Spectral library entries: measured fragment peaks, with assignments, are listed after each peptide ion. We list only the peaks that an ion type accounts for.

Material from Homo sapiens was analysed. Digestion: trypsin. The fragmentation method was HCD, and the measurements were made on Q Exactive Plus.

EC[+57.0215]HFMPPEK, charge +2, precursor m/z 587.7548
110.07[523] H immonium
120.08[139] F immonium
129.10[862] y_1-H2O
130.09[274] y_1-NH3
258.15[225] y_2-H2O
276.15[207] y_2
373.21[206] y_3
409.13[132] b_3-H2O
427.14[231] b_3
443.22[379] y_7^2+
470.26[999] y_4
556.19[290] b_4-H2O
574.21[178] b_4
578.75[489] parent-H2O^2+
601.30[211] y_5
687.24[181] b_5-H2O
705.25[269] b_5
748.36[427] y_6
885.42[194] y_7
Conf.: firm, 99%

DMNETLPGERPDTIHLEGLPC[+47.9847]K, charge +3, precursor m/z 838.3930
110.07[37] H immonium
129.10[35] y_1-H2O
147.11[59] y_1
219.08[320] a_2
226.08[35] internal NE-H2O
244.09[109] internal NE
247.08[121] b_2
298.11[115] y_2
327.13[74] internal NET-H2O
345.14[45] internal NET
361.12[82] b_3
377.15[45] y_3-H2O
395.16[999] y_3
490.16[59] b_4
565.26[39] y_5
573.20[76] b_5-H2O
591.21[59] b_5
652.31[44] internal PGERPD
686.29[50] b_6-H2O
807.39[43] y_7
853.90[32] b_15^2+
896.44[52] y_16-H2O^2+
905.45[689] y_16^2+
944.46[76] y_8
961.98[94] y_17^2+
962.49[137] y_17^2+ iso1
994.95[32] b_18-NH3^2+
995.46[48] b_18-NH3^2+ iso1
1003.47[75] b_18^2+
1012.51[167] y_18^2+
1060.01[59] b_19^2+
1068.03[32] y_19-H2O^2+
1077.04[51] y_19^2+
1077.53[78] y_19^2+ iso1
1125.55[34] y_20-NH3^2+
1134.06[87] y_20^2+
1370.65[42] y_12
Conf.: good, 90%

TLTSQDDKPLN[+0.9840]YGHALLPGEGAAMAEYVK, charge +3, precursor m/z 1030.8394
110.07[71] H immonium
136.08[79] Y immonium
147.11[56] y_1
187.14[179] a_2
215.14[130] b_2
316.19[43] b_3
609.32[33] y_5
611.79[79] y_12^2+
646.30[33] b_6
761.34[35] b_7
777.37[46] b_14-H2O^2+
786.37[195] b_14^2+
813.37[34] b_15-NH3^2+
821.89[296] b_15^2+
864.44[66] y_8-H2O
869.42[35] b_16-H2O^2+
878.43[399] b_16^2+
889.43[49] b_8
926.46[40] b_17-NH3^2+
934.97[389] b_17^2+
938.97[57] y_18^2+
939.46[104] y_9
996.48[36] y_19^2+
1099.58[38] b_10
1101.55[97] y_21^2+
1125.53[54] y_11
1165.59[33] y_22^2+
1214.59[109] b_11
1222.58[999] y_12
1335.67[121] y_13
1438.68[47] y_27^2+
1448.76[72] y_14
1519.78[58] y_15
Conf.: firm, 99%